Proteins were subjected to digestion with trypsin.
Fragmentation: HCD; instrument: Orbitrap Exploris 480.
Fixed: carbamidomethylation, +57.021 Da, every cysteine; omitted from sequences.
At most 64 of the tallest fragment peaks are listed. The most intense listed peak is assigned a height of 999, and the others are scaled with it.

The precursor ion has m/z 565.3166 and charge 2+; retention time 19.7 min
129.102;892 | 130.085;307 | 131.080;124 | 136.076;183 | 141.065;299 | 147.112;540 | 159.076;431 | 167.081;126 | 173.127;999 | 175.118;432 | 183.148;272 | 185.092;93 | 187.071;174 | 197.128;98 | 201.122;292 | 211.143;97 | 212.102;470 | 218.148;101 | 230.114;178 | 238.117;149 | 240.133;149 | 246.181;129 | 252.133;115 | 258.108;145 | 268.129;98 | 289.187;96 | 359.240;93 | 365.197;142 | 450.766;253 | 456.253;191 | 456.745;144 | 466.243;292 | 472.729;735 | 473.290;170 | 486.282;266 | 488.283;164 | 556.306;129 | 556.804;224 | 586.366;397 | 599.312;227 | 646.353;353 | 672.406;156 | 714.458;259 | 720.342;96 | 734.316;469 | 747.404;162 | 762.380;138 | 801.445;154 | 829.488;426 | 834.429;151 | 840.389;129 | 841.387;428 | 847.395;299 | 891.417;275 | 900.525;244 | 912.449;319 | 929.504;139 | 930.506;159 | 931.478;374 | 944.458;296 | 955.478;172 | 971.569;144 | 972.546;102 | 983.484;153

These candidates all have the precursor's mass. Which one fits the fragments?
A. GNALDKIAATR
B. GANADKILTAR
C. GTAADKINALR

Best fit: C
b and y ions matched: 2 for A, 1 for B and 12 for C.

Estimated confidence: high
Peak annotations: {"a2": 131.080, "b2-H2O": 141.065, "b2": 159.076, "y1": 175.118, "b3-H2O": 212.102, "b3": 230.114, "internal AAD": 258.108, "y3": 359.240, "y8++": 450.766, "y4-NH3": 456.253, "y4": 473.290, "y9++": 486.282, "parent-H2O++": 556.306, "parent-NH3++": 556.804, "y5": 586.366, "y6": 714.458, "y7": 829.488, "y8": 900.525, "y9": 971.569}